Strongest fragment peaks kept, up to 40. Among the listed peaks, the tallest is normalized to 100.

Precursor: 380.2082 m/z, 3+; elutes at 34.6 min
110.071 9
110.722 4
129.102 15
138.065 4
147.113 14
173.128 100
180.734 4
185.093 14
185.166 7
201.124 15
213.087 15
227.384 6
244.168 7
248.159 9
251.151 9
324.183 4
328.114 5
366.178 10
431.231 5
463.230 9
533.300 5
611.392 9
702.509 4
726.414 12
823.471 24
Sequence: SLDPDLHLTK (prob. 99%)
Modifications: none; Chemical formula: C50H83N13O17; Calculated monoisotopic mass: 1137.6030 Da; Share of listed intensity explained: 85%; Backbone bonds with an ion: 6 of 9; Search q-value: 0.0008; From protein: Solute carrier family 2, facilitated glucose transporter member 6 (SLC2A6, Q9UGQ3); Position in protein: 69-78
Fragment ions: 110.07: immonium H, 129.10: y1-H2O, 147.11: y1, 173.13: a2, 185.09: internal DP-CO, 201.12: b2, 213.09: internal DP, 248.16: y2, 251.15: internal LH, 328.11: internal DPD, 366.18: internal DLH, 463.23: internal PDLH, 611.39: y5, 726.41: y6, 823.47: y7

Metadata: Taxon: Homo sapiens. Digestion was done with trypsin. Instrument used: Q Exactive HF.